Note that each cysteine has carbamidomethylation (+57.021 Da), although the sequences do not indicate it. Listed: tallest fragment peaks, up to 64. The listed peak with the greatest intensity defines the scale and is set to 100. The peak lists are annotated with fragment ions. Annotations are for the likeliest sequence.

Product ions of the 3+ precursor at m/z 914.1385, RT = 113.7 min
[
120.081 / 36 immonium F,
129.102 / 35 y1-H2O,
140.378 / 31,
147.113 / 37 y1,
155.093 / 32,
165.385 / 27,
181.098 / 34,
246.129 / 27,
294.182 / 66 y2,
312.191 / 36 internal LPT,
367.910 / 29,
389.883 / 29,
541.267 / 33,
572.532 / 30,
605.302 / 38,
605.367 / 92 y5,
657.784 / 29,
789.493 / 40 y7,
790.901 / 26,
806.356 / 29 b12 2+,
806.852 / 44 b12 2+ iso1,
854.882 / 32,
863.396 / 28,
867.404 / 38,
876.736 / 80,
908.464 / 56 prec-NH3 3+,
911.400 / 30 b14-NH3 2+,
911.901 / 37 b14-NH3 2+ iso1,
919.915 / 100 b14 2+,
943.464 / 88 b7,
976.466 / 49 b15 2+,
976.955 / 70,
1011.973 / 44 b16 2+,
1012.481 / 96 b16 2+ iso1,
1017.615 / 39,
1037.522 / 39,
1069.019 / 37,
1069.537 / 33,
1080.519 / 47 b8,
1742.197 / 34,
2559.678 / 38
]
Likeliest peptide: (+43.01)-SIREEWVHQCDQLNLALPTLFK (confidence 30%); other (confidence 70%)
Precursor neutral mass: 2739.394 Da

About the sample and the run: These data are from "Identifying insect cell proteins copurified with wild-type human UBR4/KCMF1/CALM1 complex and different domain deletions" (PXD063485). The sample is from Trichoplusia ni. Experimental condition: strain: High Five cells; material: purified recombinant human UBR4/KCMF1/CALM1 complex with copurified insect proteins; extract: HisTrap affinity and size-exclusion purification. Proteins were proteolysed with trypsin. The instrument was Orbitrap Exploris 480, and the fragmentation method was HCD.